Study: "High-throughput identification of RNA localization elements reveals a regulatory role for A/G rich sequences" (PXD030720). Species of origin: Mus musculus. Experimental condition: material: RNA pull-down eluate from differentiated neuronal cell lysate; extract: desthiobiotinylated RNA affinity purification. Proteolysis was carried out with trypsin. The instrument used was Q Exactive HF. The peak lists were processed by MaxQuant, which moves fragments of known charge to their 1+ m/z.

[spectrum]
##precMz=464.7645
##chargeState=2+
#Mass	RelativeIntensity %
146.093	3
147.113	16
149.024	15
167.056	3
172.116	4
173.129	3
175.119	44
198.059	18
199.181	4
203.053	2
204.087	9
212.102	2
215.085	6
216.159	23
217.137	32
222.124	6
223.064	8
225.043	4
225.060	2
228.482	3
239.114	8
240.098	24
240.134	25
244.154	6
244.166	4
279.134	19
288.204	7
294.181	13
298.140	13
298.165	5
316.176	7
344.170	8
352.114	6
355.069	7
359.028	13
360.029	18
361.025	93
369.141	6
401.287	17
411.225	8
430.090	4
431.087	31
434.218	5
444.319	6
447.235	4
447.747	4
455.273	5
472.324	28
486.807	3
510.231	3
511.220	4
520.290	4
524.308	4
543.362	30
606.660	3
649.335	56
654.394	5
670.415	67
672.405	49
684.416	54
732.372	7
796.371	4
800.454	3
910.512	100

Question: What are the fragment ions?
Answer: 175.119 = y1+ | 239.114 = b2-H2O+ | 240.098 = b2-NH3+ | 288.204 = y2+ | 369.141 = b3-NH3+ | 401.287 = y3+ | 472.324 = y4+ | 510.231 = b5-H2O+ | 511.220 = b5-NH3+ | 543.362 = y5+ | 654.394 = y6-H2O+ | 672.405 = y6+

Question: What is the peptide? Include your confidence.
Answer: QQEAALIR (99%)

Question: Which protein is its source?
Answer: Inhibitor of Bruton tyrosine kinase (Ibtk, Q6ZPR6), residues 1292 to 1299.

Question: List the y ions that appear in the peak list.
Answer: y1, y2, y3, y4, y5 and y6.

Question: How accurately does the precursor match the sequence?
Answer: That is an error of +0.7 ppm, since the calculated m/z is 464.7642.

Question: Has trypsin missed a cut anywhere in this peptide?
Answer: Zero missed sites.